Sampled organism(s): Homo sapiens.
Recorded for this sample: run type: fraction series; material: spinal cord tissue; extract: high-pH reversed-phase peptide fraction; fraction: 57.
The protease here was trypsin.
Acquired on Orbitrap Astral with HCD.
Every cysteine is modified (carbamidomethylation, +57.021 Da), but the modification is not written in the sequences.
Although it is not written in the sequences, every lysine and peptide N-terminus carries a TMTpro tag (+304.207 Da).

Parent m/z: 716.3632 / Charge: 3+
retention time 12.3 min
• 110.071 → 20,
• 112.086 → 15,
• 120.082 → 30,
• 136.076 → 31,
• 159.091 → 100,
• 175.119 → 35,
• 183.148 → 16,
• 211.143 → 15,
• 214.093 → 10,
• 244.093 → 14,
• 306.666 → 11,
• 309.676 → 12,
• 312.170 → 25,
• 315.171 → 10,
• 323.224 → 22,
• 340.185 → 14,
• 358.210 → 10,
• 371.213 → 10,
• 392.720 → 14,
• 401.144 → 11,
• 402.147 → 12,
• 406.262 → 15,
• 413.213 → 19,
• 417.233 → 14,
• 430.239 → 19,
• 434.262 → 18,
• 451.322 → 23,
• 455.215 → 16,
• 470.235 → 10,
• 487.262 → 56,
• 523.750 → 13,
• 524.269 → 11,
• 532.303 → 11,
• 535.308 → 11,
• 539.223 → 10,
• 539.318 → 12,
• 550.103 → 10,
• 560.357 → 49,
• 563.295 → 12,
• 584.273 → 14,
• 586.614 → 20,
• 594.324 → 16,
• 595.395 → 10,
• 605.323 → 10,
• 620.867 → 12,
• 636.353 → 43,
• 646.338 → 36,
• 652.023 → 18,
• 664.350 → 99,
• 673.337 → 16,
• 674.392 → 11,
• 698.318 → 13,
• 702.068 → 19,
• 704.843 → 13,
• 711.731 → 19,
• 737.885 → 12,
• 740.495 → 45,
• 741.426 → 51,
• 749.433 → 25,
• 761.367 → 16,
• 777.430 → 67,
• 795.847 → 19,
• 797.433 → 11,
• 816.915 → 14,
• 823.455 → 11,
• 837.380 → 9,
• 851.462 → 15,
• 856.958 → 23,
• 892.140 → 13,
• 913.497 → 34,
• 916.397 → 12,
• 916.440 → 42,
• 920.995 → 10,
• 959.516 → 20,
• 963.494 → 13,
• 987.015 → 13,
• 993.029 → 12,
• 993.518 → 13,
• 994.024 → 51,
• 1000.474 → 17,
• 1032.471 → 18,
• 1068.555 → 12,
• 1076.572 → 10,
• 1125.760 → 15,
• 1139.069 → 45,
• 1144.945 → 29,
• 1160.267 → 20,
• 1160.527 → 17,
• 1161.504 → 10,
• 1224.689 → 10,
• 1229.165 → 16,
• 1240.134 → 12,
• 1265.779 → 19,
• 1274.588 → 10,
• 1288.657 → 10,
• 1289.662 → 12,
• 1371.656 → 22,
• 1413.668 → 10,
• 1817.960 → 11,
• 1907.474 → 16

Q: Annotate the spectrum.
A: 159.09: immonium W; 664.35: b3; 777.43: b4; 487.26: y5; 636.35: a3; 916.44: y8; 646.34: b3-H2O; 175.12: y1; 749.43: a4; 430.24: y4; 413.21: y4-NH3; 434.26: b1; 455.22: internal-PLED; 673.34: y6; 112.09: immonium R-NH3; 406.26: a1; 340.19: internal-PLE; 698.32: internal-PLEDGW; 563.30: b2; 1289.66: b9 M+1; 535.31: a2; 1288.66: b9; 470.24: y5-NH3

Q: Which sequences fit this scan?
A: EETLPLEDGWWGPGTR - 99%

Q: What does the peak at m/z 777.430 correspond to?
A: The ion observed at m/z 777.430 is b4. It represents the first 4 residues (EETL), charge 1+.

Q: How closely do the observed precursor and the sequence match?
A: m/z (calc) = 716.3625; error = +1.0 ppm.